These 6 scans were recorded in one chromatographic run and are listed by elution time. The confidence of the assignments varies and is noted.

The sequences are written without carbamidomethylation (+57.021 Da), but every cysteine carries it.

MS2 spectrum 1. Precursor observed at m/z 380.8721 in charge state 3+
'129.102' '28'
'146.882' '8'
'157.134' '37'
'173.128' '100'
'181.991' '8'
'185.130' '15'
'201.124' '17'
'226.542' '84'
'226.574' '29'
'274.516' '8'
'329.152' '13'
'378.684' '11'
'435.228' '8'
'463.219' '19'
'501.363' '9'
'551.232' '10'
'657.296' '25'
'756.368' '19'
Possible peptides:
#1 TVALVGHN(+0.98)GSGK [0.85]
Identified fragments: 129.102 y1-18 | 157.134 int(AL-28) | 173.128 a2 | 185.130 int(AL) | 201.124 b2 | 329.152 y7^2+ | 378.684 y8^2+ | 435.228 y9^2+ | 463.219 y5 | 657.296 y7 | 756.368 y8

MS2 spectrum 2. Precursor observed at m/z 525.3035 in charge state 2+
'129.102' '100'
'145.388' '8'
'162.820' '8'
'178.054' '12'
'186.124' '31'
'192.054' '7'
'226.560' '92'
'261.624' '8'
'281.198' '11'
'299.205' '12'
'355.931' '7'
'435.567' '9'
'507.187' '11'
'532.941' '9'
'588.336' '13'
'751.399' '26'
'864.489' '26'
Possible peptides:
#1 GKLYAQIQ(+0.98)K [0.45]
#2 GKLYAQ(+0.98)IQK [0.40]
Identified fragments, assuming the first: 129.102 y1-18 | 186.124 b2 | 281.198 b3-18 | 299.205 b3 | 588.336 y5 | 751.399 y6 | 864.489 y7

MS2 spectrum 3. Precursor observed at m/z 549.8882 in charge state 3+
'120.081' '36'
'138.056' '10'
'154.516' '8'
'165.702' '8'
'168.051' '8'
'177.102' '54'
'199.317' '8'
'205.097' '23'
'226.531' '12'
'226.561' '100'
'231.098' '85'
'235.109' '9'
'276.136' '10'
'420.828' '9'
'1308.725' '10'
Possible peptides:
#1 GFAM(+15.99)NDDAHHFSAPD [0.55]
Identified fragments: 120.081 immonium F | 177.102 a2 | 205.097 b2 | 231.098 y2 | 235.109 int(FS) | 276.136 b3

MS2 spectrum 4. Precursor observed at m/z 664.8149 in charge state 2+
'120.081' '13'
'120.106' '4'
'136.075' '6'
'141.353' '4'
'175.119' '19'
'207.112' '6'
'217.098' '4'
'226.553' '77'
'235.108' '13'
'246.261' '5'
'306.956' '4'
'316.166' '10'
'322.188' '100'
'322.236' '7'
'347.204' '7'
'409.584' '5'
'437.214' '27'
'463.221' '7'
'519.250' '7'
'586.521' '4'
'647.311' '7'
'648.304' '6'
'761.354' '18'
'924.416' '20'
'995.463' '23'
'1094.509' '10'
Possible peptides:
#1 FSVAYNQGN(+0.98)TAR [0.95]
Identified fragments: 120.081 immonium F | 136.075 immonium Y | 175.119 y1 | 207.112 a2 | 217.098 b2-18 | 235.108 b2 | 316.166 b3-18 | 347.204 y3 | 519.250 y5 | 647.311 y6 | 761.354 y7 | 924.416 y8 | 995.463 y9

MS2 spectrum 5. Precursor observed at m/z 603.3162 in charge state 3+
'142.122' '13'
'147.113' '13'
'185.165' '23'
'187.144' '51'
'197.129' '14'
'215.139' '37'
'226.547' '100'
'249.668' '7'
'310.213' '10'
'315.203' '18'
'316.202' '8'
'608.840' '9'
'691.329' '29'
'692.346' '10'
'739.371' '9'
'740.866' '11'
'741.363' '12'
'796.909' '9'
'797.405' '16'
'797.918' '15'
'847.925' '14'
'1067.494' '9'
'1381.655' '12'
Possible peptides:
#1 ITLVANENYW(+3.99)REPAK [0.35]
Identified fragments: 147.113 y1 | 187.144 a2 | 197.129 b2-18 | 215.139 b2 | 310.213 b3-18 | 315.203 y3 | 691.329 y11^2+ | 740.866 y12^2+ | 741.363 y12^2+ isotope | 797.405 y13^2+ | 847.925 y14^2+ | 1381.655 y11

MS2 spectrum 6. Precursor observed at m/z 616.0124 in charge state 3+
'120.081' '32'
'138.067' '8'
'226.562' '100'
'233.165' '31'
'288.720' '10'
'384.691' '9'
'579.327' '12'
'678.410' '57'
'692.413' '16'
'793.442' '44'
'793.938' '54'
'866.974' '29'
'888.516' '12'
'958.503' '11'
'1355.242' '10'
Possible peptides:
#1 LFDDIRPTPVLSFAVR [0.90]
Identified fragments: 120.081 immonium F | 233.165 a2 | 579.327 y5 | 678.410 y12^2+ | 692.413 y6 | 793.442 y14^2+ | 793.938 y14^2+ isotope | 866.974 y15^2+ | 958.503 b8

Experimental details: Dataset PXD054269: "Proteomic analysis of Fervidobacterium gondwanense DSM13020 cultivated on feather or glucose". Taxon: Fervidobacterium gondwanense DSM 13020. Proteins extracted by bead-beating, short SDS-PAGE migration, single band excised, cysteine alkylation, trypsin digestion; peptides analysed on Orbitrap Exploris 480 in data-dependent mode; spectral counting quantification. Sample conditions: strain: DSM 13020; genome: CP126501. Proteins were cut into peptides with trypsin. Note that the instrument was Orbitrap Exploris 480.